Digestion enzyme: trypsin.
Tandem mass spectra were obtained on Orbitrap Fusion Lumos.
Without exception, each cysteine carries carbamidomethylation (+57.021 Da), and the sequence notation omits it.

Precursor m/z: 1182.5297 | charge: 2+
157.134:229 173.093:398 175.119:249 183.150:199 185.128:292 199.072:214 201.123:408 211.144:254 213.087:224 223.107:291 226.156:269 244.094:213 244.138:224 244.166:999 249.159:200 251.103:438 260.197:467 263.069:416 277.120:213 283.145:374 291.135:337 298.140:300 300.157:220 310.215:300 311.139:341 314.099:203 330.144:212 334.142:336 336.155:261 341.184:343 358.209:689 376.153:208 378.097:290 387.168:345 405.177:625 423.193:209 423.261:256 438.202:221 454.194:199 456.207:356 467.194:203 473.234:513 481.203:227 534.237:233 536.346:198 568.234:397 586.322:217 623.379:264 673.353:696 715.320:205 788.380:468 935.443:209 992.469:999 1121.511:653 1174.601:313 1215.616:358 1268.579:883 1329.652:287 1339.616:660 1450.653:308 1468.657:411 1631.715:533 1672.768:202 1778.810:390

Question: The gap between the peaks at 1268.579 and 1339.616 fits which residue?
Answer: The match is alanine (A): gap 71.037, residue mass 71.037.

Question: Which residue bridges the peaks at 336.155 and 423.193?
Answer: Difference 87.038, in line with serine (S) (residue mass 87.032).

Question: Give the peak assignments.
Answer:
ion	m/z
y2	244.166
y3	358.209
y4	473.234
y5	586.322
y6	673.353
y7	788.380
y8	935.443
y9	992.469
y10	1121.511
y11	1268.579
y12	1339.616
y13	1468.657
y14	1631.715
y15	1778.810
b2	173.093
b3	336.155
b4	423.193
y2-H2O	226.156
y3-NH3	341.184
y4-NH3	456.207
y13-H2O	1450.653
b4-H2O	405.177
int SI	201.123
int YS-CO	223.107
int YS	251.103
int FE	277.120
int YF-CO	283.145
int YF	311.139
int FEG	334.142

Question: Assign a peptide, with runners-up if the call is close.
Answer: TAYSYFYEAFEGFDSIDNPK
How sure: 90%